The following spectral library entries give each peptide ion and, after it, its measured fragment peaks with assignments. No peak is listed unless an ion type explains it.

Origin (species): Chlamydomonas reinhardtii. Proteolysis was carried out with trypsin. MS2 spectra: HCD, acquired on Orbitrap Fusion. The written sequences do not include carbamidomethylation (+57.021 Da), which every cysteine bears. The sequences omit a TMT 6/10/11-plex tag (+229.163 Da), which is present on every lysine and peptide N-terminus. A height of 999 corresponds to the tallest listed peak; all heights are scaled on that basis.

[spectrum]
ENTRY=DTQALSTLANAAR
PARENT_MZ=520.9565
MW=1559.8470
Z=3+
m/z (Th)	height	ion
645.342	999	b4
502.275	629	y5
574.305	514	b3
803.440	436	y8
615.359	281	y6
716.408	211	y7
431.237	195	y4
758.428	162	b5
617.348	120	a4
827.449	86	b6-H2O
928.497	82	b7-H2O
175.119	74	y1
446.246	66	b2
845.460	47	b6
187.145	45	int. TL-CO
916.524	39	y9
546.311	38	a3
946.508	37	b7
317.194	36	y3
628.316	27	b4-NH3
246.157	26	y2
257.125	26	int. ANA
485.248	25	y5-NH3
730.434	25	a5
229.130	24	y2-NH3
345.198	23	b1
157.134	22	int. AL-CO
785.430	22	y8-H2O
786.420	21	y8-NH3
158.093	20	y1-NH3
300.167	20	y3-NH3
186.088	19	int. AN
215.140	16	int. TL
185.129	16	int. AL
556.293	16	b3-H2O
Chance of being right: 99%

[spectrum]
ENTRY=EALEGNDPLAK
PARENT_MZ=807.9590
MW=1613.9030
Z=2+
m/z (Th)	height	ion
657.451	999	y4
958.469	898	b7
230.170	262	tag ion
672.378	224	b4
376.276	210	y1
430.250	172	b2
799.451	170	prec-NH3^2+
543.334	164	b3
359.213	162	b1
943.543	149	y7
447.314	142	y2
798.958	120	prec-H2O^2+
843.443	93	b6
1072.582	92	y8
1256.704	87	y10
1239.643	76	b10
729.396	70	b5
1168.597	69	b9
1185.671	61	y9
772.481	54	y5
331.217	47	a1
644.383	38	a4
402.255	37	a2
515.338	37	a3
1140.607	29	a9
940.459	28	b7-H2O
560.399	26	y3
1055.515	26	b8
815.447	17	a6
1054.566	15	y8-H2O
Chance of being right: 99%

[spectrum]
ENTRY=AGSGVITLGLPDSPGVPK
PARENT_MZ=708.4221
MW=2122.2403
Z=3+
m/z (Th)	height	ion
473.330	999	y2
376.277	440	y1
230.170	357	tag ion
985.591	242	b9
726.472	197	y5
601.354	170	b5
1025.584	169	y8
815.486	132	b7
572.399	110	y3
714.442	109	b6
1098.673	98	b10
237.168	66	y2^2+
300.120	60	int. PDS
Chance of being right: 99%

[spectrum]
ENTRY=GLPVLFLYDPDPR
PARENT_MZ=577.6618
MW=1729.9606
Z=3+
m/z (Th)	height	ion
272.172	999	y2
709.482	614	b5
596.398	505	b4
120.081	360	immonium F
856.551	254	b6
484.252	200	y4
400.276	199	b2
762.343	142	y6
875.427	81	y7
568.402	77	a4
1022.497	70	y8
233.165	63	int. LF-CO
599.278	57	y5
681.488	53	a5
136.076	52	immonium Y
175.119	48	y1
828.554	37	a6
255.144	35	y2-NH3
969.627	30	b7
497.330	28	b3
261.160	27	int. LF
392.182	19	int. LYD
372.282	18	a2
213.087	18	int. DP
287.191	16	b1
242.629	14	y4^2+
1135.579	13	y9
279.099	13	int. YD
254.161	12	y2-H2O
Chance of being right: 99%

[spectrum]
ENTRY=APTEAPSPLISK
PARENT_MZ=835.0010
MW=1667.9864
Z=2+
m/z (Th)	height	ion
970.616	999	y7
301.208	875	b1
230.170	679	tag ion
1368.796	668	y11
699.390	515	b5
628.352	438	b4
786.530	424	y5
376.276	404	y1
463.308	399	y2
273.213	348	a1
1041.651	312	y8
883.472	167	b7
576.393	164	y3
825.993	162	prec-H2O^2+
1206.698	143	b10
1093.613	132	b9
684.905	130	y11^2+
873.564	104	y6
671.394	101	a5
399.189	90	int. PTEA
600.358	88	a4
1170.701	73	y9
499.311	62	b3
1271.740	46	y10
Chance of being right: 99%